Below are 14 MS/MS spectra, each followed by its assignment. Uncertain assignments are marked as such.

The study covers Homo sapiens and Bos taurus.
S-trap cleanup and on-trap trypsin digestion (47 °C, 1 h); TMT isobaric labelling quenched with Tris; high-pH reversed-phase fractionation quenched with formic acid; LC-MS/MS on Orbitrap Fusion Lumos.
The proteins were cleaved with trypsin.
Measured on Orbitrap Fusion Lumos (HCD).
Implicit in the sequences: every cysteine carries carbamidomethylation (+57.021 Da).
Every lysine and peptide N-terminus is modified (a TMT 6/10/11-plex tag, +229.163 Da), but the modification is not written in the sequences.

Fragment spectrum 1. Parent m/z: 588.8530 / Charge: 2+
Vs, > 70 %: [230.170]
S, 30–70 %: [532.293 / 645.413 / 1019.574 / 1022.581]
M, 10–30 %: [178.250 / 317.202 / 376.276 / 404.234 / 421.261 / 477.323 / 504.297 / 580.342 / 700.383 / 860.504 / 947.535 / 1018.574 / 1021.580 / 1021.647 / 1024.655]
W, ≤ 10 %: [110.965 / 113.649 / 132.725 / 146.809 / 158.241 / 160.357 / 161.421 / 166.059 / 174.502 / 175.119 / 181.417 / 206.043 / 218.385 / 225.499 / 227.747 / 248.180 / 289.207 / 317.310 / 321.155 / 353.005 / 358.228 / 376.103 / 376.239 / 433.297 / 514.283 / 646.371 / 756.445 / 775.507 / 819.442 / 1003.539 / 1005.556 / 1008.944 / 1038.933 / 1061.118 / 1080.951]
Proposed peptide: SSQPATK
Estimated confidence: 0.80
Observed mass: 1175.691 Da
Fragment assignments:
m/z 230.170: tag ion
m/z 289.207: a1
m/z 317.202: b1
m/z 376.239: a2
m/z 376.276: y1
m/z 404.234: b2
m/z 477.323: y2
m/z 504.297: a3
m/z 514.283: b3-H2O
m/z 532.293: b3
m/z 580.342: p-NH3 2+
m/z 645.413: y4
m/z 700.383: b5
m/z 756.445: y5-NH3
m/z 860.504: y6

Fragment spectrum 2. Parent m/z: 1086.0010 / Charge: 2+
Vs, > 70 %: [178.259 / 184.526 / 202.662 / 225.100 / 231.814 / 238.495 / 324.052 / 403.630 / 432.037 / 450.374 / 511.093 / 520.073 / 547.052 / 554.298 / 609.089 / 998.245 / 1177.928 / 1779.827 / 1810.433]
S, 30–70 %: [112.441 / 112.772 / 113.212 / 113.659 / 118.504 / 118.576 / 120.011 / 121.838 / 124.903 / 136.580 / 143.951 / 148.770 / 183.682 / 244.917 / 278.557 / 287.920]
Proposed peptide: no reliable match
Observed mass: 2169.987 Da

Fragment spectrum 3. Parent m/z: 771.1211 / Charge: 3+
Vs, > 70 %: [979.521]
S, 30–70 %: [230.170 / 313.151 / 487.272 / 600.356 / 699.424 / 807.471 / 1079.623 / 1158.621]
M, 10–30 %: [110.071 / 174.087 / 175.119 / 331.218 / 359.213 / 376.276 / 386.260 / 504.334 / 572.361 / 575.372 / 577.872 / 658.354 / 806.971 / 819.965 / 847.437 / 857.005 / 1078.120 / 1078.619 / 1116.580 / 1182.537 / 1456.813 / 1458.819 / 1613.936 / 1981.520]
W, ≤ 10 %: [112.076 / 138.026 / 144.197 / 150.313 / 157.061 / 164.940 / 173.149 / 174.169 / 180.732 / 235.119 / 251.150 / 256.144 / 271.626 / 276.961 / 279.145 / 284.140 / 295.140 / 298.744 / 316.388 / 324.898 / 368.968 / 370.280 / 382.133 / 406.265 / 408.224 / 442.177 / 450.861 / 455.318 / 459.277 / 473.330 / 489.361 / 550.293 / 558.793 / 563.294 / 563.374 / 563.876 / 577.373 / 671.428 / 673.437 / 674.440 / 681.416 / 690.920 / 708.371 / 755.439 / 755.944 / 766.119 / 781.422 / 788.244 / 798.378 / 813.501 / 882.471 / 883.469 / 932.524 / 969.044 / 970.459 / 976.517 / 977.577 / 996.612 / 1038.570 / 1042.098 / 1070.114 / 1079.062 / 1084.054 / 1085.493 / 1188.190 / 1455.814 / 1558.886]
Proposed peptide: unassigned
Observed mass: 2310.341 Da

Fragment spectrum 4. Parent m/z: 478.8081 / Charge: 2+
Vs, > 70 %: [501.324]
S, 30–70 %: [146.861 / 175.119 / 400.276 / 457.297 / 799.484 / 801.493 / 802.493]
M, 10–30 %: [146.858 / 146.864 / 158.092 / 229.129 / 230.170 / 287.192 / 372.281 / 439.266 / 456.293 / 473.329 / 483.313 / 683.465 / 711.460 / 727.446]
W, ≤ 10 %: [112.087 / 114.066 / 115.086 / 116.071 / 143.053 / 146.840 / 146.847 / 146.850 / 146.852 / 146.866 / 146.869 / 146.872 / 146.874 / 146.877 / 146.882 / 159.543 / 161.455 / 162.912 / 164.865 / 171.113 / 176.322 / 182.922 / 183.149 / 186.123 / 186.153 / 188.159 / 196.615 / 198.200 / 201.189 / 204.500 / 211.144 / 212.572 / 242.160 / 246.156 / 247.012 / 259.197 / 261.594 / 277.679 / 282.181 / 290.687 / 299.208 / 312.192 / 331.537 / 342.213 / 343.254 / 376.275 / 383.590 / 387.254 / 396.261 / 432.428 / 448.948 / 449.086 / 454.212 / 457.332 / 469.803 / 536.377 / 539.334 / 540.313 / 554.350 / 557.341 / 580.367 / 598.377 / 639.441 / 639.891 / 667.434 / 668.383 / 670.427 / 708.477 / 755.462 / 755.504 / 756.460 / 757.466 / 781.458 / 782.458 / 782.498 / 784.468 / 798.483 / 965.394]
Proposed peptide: GLTPLAR
Estimated confidence: 0.85
Modified residues: only the fixed ones
Precursor error: -0.1 ppm
Bonds covered: 6 of 6
Taxon: Homo sapiens
Observed mass: 955.602 Da
Fragment assignments:
m/z 112.087: R-NH3 immonium
m/z 158.092: y1-NH3
m/z 175.119: y1
m/z 183.149: int. PL-CO
m/z 211.144: int. PL
m/z 229.129: y2-NH3
m/z 230.170: tag ion
m/z 246.156: y2
m/z 259.197: a1
m/z 282.181: int. PLA
m/z 287.192: b1
m/z 312.192: int. LTP
m/z 342.213: y3-NH3
m/z 372.281: a2
m/z 400.276: b2
m/z 439.266: y4-NH3
m/z 456.293: y4
m/z 469.803: p-H2O 2+
m/z 473.329: a3
m/z 483.313: b3-H2O
m/z 501.324: b3
m/z 539.334: y5-H2O
m/z 540.313: y5-NH3
m/z 557.341: y5
m/z 580.367: b4-H2O
m/z 598.377: b4
m/z 670.427: y6
m/z 683.465: a5
m/z 711.460: b5
m/z 782.498: b6

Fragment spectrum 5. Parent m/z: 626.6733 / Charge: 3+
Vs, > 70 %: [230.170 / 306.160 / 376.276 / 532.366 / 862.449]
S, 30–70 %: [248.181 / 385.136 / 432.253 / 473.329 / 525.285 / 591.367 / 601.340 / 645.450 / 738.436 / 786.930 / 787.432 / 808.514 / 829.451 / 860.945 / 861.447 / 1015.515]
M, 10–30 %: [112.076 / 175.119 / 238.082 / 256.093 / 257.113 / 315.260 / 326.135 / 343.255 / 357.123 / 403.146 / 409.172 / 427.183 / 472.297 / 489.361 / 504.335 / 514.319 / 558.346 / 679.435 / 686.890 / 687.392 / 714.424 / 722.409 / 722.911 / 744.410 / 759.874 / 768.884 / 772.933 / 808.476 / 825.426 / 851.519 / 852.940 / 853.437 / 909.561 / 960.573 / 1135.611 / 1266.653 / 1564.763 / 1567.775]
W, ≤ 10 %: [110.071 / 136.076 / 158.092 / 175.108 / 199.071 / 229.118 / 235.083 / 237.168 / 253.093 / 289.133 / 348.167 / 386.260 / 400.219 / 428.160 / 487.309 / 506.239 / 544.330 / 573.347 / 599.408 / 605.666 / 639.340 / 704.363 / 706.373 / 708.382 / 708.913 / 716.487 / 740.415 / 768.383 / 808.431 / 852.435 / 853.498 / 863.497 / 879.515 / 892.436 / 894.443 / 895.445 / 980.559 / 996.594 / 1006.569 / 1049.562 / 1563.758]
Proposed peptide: LEELDADKAEMR
Estimated confidence: 0.95
Modified residues: only the fixed ones
Precursor error: +0.6 ppm
Bonds covered: 10 of 11
Observed mass: 1876.998 Da
Fragment assignments:
m/z 158.092: y1-NH3
m/z 175.119: y1
m/z 230.170: tag ion
m/z 289.133: y2-NH3
m/z 306.160: y2
m/z 315.260: a1
m/z 343.255: b1
m/z 432.253: y5 2+
m/z 472.297: b2
m/z 506.239: y4
m/z 525.285: y7 2+
m/z 544.330: int. ADK
m/z 558.346: int. KAE
m/z 573.347: a3
m/z 601.340: b3
m/z 639.340: y9 2+
m/z 686.890: b8 2+
m/z 687.392: b8 2+ isotope
m/z 714.424: b4
m/z 722.409: b9 2+
m/z 759.874: y11-NH3 2+
m/z 768.383: y11 2+
m/z 768.884: y11 2+ isotope
m/z 786.930: b10 2+
m/z 787.432: b10 2+ isotope
m/z 829.451: b5
m/z 863.497: y5
m/z 1015.515: b7
m/z 1049.562: y7

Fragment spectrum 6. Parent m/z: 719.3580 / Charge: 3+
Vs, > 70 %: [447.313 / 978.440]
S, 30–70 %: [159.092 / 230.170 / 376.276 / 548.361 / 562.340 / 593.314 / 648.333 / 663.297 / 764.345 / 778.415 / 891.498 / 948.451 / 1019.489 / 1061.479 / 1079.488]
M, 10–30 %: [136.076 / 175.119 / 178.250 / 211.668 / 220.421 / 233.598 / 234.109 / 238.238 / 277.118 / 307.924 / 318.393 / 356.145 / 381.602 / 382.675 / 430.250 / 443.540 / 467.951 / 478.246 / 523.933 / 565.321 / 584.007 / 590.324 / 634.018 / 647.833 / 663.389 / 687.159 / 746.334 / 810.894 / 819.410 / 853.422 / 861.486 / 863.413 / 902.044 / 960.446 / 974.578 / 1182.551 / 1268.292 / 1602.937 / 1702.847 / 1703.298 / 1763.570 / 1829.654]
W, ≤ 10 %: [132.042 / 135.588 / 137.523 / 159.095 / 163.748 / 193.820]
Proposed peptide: SACDTVDTWLDDTAK
Estimated confidence: 0.99
Modified residues: only the fixed ones
Precursor error: +0.6 ppm
Bonds covered: 11 of 14
Observed mass: 2155.052 Da
Fragment assignments:
m/z 159.092: W immonium
m/z 230.170: tag ion
m/z 376.276: y1
m/z 447.313: y2
m/z 548.361: y3
m/z 663.297: b4
m/z 663.389: y4
m/z 746.334: b5-H2O
m/z 764.345: b5
m/z 778.415: y5
m/z 863.413: b6
m/z 891.498: y6
m/z 978.440: b7
m/z 1061.479: b8-H2O
m/z 1079.488: b8

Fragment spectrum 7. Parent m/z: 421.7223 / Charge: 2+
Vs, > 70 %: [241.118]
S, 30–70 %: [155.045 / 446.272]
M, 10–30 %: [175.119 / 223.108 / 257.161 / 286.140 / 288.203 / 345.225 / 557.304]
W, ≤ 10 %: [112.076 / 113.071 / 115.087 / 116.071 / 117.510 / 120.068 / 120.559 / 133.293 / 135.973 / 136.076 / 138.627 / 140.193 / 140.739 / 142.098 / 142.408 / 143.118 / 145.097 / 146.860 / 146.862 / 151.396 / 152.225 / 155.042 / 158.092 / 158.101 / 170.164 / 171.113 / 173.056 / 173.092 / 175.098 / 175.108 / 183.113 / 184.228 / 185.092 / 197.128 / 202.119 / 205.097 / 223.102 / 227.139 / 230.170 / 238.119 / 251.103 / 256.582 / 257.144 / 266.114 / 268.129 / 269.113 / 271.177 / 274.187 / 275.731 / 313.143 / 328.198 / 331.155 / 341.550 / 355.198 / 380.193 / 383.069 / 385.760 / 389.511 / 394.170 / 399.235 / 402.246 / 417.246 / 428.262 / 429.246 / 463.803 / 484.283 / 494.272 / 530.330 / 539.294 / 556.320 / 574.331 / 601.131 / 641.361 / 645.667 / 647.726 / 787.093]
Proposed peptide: unknown
Observed mass: 841.430 Da

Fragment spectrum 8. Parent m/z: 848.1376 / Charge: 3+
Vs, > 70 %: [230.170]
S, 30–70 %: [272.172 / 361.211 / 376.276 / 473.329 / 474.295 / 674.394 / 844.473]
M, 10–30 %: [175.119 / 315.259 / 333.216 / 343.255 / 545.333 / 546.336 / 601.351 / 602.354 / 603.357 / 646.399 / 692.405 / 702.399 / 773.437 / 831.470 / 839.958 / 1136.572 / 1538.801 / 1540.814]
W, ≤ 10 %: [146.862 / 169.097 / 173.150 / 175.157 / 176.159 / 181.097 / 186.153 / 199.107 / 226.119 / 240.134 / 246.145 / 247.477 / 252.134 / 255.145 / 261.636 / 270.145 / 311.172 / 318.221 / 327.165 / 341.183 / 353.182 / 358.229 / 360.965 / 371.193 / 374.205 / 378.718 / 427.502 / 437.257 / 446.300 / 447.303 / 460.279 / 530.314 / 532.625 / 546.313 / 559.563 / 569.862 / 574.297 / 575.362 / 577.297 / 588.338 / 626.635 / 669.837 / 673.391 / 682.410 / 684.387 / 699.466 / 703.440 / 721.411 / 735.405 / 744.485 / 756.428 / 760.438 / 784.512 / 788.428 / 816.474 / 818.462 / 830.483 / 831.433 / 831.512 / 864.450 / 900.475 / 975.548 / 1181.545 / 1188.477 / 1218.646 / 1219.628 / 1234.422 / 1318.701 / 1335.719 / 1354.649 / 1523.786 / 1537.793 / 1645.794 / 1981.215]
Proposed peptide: unknown
Observed mass: 2541.391 Da

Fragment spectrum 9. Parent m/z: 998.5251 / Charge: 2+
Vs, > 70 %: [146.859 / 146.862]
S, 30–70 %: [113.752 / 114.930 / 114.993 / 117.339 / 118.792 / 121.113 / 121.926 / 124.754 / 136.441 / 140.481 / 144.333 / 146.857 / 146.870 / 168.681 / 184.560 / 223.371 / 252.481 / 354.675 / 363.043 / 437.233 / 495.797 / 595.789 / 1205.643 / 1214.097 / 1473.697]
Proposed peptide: none found
Observed mass: 1995.036 Da

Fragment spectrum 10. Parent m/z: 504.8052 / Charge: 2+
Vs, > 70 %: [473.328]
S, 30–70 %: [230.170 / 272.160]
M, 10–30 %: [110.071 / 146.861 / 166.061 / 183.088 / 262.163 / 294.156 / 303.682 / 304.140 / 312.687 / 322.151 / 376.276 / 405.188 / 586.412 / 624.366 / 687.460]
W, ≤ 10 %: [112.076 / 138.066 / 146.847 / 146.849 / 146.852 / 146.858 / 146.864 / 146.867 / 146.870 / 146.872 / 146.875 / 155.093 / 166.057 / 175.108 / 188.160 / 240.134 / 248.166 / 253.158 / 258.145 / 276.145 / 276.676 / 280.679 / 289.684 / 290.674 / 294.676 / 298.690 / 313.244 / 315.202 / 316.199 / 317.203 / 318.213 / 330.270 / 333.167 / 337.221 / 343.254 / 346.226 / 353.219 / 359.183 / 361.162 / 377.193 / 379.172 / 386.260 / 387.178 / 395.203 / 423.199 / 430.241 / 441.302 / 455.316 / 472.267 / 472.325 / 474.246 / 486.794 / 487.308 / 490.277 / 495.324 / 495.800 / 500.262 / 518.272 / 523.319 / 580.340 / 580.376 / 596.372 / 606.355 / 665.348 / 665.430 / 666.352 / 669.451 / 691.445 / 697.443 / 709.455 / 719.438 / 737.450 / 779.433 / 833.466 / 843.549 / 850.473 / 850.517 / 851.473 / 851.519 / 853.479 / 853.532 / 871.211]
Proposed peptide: unknown
Observed mass: 1007.596 Da

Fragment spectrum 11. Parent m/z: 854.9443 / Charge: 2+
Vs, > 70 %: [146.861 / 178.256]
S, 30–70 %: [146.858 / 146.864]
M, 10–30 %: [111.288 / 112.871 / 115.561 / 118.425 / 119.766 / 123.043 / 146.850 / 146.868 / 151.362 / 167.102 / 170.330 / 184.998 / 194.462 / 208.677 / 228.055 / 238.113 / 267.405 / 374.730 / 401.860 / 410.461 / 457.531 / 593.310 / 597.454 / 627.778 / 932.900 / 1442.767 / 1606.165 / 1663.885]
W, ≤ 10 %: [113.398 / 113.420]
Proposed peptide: none found
Observed mass: 1707.874 Da

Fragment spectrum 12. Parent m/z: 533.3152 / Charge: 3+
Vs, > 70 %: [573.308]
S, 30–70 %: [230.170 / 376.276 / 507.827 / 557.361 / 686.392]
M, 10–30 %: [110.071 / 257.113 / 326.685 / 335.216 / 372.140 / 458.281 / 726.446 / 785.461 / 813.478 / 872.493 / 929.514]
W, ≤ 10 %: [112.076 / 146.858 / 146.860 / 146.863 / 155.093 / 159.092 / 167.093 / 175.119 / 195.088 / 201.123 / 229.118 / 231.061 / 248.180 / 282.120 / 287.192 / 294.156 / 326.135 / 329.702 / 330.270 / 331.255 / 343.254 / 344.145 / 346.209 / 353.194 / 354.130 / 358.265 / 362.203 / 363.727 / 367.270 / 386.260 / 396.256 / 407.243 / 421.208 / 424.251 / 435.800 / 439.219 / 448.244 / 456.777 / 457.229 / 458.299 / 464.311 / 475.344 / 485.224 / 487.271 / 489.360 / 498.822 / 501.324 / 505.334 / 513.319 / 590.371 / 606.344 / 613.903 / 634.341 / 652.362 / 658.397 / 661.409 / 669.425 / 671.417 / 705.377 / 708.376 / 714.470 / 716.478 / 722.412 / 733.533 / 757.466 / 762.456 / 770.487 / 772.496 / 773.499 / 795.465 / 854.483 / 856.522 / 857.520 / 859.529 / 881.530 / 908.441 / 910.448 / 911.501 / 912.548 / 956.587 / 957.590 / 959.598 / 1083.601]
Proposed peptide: unknown
Observed mass: 1596.924 Da

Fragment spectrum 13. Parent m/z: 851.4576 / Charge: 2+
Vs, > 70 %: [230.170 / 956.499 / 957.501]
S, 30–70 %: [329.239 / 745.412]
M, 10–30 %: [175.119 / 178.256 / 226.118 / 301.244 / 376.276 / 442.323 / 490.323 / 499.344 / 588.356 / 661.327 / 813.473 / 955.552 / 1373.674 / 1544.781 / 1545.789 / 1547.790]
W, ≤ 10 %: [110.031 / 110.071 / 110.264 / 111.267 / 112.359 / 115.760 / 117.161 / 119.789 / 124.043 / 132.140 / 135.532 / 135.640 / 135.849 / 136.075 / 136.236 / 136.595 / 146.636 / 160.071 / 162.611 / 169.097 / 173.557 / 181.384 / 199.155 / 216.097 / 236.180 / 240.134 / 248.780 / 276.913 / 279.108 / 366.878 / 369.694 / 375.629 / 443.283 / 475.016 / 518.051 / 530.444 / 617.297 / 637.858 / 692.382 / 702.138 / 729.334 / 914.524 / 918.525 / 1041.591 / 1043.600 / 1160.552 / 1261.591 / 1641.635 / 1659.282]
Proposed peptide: no confident match
Observed mass: 1700.901 Da

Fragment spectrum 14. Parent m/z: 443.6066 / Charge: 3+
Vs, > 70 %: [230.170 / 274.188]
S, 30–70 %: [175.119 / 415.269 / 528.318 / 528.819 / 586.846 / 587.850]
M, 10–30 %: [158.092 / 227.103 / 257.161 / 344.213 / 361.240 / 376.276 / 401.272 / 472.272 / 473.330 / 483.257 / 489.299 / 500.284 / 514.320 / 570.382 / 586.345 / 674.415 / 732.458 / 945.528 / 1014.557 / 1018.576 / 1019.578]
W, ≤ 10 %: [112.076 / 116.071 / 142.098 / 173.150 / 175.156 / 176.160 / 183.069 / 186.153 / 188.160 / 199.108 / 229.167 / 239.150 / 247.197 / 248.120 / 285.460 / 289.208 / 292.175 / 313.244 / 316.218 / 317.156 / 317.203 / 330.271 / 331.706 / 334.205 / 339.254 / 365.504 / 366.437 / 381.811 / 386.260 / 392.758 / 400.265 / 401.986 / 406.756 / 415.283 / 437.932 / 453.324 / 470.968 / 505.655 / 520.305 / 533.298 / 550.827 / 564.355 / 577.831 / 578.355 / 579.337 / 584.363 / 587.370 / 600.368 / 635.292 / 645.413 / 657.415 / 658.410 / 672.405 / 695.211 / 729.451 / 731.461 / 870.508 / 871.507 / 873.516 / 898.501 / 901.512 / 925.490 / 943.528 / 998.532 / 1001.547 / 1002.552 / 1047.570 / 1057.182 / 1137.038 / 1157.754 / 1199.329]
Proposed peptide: no reliable match
Observed mass: 1327.798 Da